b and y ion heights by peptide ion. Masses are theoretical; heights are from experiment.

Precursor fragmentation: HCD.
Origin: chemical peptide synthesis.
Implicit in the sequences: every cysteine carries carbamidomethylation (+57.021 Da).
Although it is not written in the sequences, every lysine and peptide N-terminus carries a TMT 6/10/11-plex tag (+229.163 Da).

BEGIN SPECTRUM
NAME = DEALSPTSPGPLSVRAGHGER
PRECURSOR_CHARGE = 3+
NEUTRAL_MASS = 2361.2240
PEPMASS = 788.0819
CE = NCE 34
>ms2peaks
    m=745.393 i=100 b5
    m=658.361 i=90 b4
    m=175.119 i=70 y1
    m=782.402 i=70 y7
    m=809.426 i=60 y16++
    m=545.277 i=50 b3
    m=345.197 i=40 b1
    m=474.240 i=40 b2
    m=852.942 i=40 y17++
    m=1094.563 i=40 b20++
    m=666.860 i=30 y13++
    m=945.003 i=30 y19++
    m=1009.524 i=30 y20++
    m=626.300 i=20 y6
    m=710.376 i=20 y14++
    m=909.484 i=20 y18++
    m=1030.525 i=20 b8
    m=181.095 i=10 y3++
    m=943.493 i=10 b7
END SPECTRUM

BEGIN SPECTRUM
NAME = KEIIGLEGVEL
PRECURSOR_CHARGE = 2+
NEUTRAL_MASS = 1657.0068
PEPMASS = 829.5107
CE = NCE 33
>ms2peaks
    m=649.908 i=100 b8++
    m=699.442 i=56 b9++
    m=763.963 i=51 b10++
    m=621.397 i=45 b7++
    m=556.876 i=21 b6++
    m=500.334 i=16 b5++
    m=942.639 i=6 b4
    m=1298.808 i=5 b8
    m=261.145 i=4 y2
    m=716.471 i=4 b2
    m=999.660 i=4 b5
    m=1112.744 i=4 b6
    m=1241.787 i=4 b7
    m=1397.877 i=3 b9
    m=587.428 i=2 b1
    m=132.102 i=1 y1
    m=546.277 i=1 y5
END SPECTRUM

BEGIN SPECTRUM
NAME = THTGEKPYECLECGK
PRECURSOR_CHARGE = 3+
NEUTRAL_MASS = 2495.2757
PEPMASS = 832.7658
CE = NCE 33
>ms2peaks
    m=556.827 i=100 b6++
    m=593.328 i=65 y3
    m=751.406 i=58 b9++
    m=722.370 i=52 y4
    m=331.218 i=48 b1
    m=871.455 i=48 y10++
    m=964.487 i=42 y12++
    m=952.485 i=39 b12++
    m=1015.010 i=39 y13++
    m=1083.540 i=39 y14++
    m=468.277 i=35 b2
    m=995.485 i=35 y6
    m=433.297 i=32 y2
    m=831.422 i=32 b10++
    m=1384.644 i=32 y9
    m=755.389 i=26 b5
    m=835.455 i=26 y5
    m=887.964 i=26 b11++
    m=686.885 i=23 b8++
    m=569.324 i=19 b3
    m=376.276 i=16 y1
    m=692.826 i=13 y9++
    m=1124.528 i=13 y7
    m=1032.500 i=10 b13++
    m=1112.646 i=10 b6
    m=605.353 i=6 b7++
    m=626.346 i=6 b4
    m=1061.011 i=6 b14++
    m=297.168 i=3 y3++
    m=935.976 i=3 y11++
    m=1287.591 i=3 y8
END SPECTRUM

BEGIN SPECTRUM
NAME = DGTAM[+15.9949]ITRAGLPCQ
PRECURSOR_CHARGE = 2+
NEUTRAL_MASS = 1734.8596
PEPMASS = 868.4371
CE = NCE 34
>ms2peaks
    m=404.160 i=100 y3
    m=345.197 i=59 b1
    m=307.107 i=37 y2
    m=503.266 i=24 b3
    m=574.303 i=22 b4
    m=801.404 i=15 y7
    m=402.219 i=14 b2
    m=147.076 i=8 y1
    m=902.451 i=7 y8
    m=1015.535 i=7 y9
    m=721.339 i=6 b5
    m=517.244 i=4 y4
    m=666.861 i=4 b11++
    m=610.319 i=3 b10++
    m=795.402 i=3 b13++
    m=834.423 i=3 b6
    m=1332.714 i=2 b11
    m=1391.677 i=2 y13
    m=645.302 i=1 y6
END SPECTRUM

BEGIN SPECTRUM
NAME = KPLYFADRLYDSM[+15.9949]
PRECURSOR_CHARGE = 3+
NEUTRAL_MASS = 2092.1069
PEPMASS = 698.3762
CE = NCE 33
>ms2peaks
    m=294.218 i=100 b1++
    m=399.286 i=42 b3++
    m=480.818 i=41 b4++
    m=647.384 i=36 b7++
    m=587.428 i=32 b1
    m=554.352 i=21 b5++
    m=166.053 i=18 y1
    m=253.085 i=14 y2
    m=589.871 i=9 b6++
    m=921.022 i=9 b11++
    m=342.744 i=8 b2++
    m=800.361 i=6 y6
    m=725.435 i=5 b8++
    m=986.425 i=5 y8
    m=1133.493 i=5 y9
    m=1506.693 i=5 y12
    m=368.112 i=3 y3
    m=863.508 i=3 b10++
    m=964.538 i=3 b12++
    m=1296.557 i=3 y10
    m=797.565 i=2 b3
END SPECTRUM

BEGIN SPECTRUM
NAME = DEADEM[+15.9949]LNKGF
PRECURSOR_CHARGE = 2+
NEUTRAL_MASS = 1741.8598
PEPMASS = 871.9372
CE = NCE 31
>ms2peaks
    m=660.304 i=100 b4
    m=345.197 i=45 b1
    m=789.346 i=43 b5
    m=1520.767 i=43 b9
    m=474.240 i=39 b2
    m=760.887 i=36 b9++
    m=580.366 i=35 y3
    m=694.409 i=35 y4
    m=807.493 i=26 y5
    m=1083.571 i=26 y7
    m=545.277 i=21 b3
    m=936.382 i=15 b6
    m=1398.677 i=15 y10
    m=1269.635 i=14 y9
    m=1049.466 i=11 b7
    m=1198.598 i=10 y8
END SPECTRUM

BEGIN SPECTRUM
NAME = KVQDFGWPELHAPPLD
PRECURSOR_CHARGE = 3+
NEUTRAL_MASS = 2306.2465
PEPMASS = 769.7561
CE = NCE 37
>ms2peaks
    m=441.234 i=100 y4
    m=773.427 i=48 b9++
    m=660.379 i=44 b7++
    m=344.182 i=36 y3
    m=567.340 i=27 b6++
    m=465.295 i=23 b4++
    m=829.969 i=12 b10++
    m=1319.751 i=9 b7
    m=929.582 i=8 b4
    m=1133.672 i=7 b6
    m=587.428 i=6 b1
    m=247.129 i=5 y2
    m=538.829 i=5 b5++
    m=708.906 i=5 b8++
    m=407.781 i=2 b3++
    m=512.271 i=2 y5
    m=686.497 i=2 b2
    m=814.555 i=2 b3
    m=898.498 i=2 b11++
    m=1076.651 i=2 b5
    m=1545.847 i=2 b9
    m=294.218 i=1 b1++
    m=343.752 i=1 b2++
    m=1658.931 i=1 b10
END SPECTRUM

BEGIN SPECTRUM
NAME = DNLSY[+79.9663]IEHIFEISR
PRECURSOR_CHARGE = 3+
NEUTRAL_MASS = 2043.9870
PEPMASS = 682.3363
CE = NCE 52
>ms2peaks
    m=459.240 i=100 b2
    m=572.324 i=56 b3
    m=345.197 i=54 b1
    m=659.356 i=52 b4
    m=175.119 i=50 y1
    m=651.346 i=23 y5
    m=375.235 i=18 y3
    m=764.430 i=16 y6
    m=262.151 i=12 y2
    m=902.386 i=12 b5
    m=504.278 i=8 y4
    m=1030.532 i=3 y8
    m=1144.512 i=3 b7
    m=1015.470 i=2 b6
END SPECTRUM

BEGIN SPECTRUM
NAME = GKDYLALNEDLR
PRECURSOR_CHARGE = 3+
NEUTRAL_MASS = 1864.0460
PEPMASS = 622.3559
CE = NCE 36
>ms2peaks
    m=288.203 i=100 y2
    m=789.938 i=63 y11++
    m=380.242 i=42 b3++
    m=789.432 i=29 b10++
    m=553.834 i=26 b6++
    m=175.119 i=24 y1
    m=518.316 i=17 b5++
    m=610.376 i=13 b7++
    m=461.774 i=12 b4++
    m=667.398 i=11 b8++
    m=1106.584 i=10 y9
    m=830.437 i=8 y7
    m=943.521 i=5 y8
    m=646.315 i=4 y5
    m=731.919 i=4 b9++
    m=845.974 i=4 b11++
    m=403.230 i=3 y3
    m=922.540 i=3 b4
    m=1035.624 i=3 b5
    m=287.192 i=1 b1
    m=322.728 i=1 b2++
END SPECTRUM